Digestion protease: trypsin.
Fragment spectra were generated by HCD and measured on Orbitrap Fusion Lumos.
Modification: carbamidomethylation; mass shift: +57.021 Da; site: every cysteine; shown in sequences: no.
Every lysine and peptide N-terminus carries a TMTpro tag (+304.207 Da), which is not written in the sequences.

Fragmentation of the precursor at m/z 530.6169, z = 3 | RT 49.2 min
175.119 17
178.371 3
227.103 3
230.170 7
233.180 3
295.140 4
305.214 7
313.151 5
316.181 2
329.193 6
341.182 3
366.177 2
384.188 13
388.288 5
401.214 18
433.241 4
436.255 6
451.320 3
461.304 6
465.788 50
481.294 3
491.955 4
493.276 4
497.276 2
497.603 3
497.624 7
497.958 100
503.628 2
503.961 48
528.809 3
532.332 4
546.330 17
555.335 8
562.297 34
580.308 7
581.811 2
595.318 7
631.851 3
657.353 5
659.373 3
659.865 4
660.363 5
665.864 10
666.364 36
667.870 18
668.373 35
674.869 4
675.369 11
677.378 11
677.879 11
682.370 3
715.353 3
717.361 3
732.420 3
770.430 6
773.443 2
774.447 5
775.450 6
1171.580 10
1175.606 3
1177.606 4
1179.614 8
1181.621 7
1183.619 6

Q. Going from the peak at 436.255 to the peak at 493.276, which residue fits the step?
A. The gap comes to 57.021. The residue that fits is glycine (G), residue mass 57.021.

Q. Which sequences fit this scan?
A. {"MGS(ph)PKPER": "99%"}

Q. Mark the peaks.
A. [(175.119, "y1"), (401.214, "y3"), (465.788, "y5++"), (436.255, "b1"), (493.276, "b2"), (595.318, "b5++"), (384.188, "y3-NH3"), (528.809, "y7-H3PO4++"), (562.297, "b3-H3PO4"), (546.330, "b5-H3PO4++"), (659.373, "b7-H3PO4++"), (497.958, "p-H3PO4+++"), (227.103, "internal PE"), (305.214, "tag ion")]

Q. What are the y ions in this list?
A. y1, y3 and y5.

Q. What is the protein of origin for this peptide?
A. Zinc finger CCCH domain-containing protein 18 (Zc3h18, Q0P678), residues 861 to 868.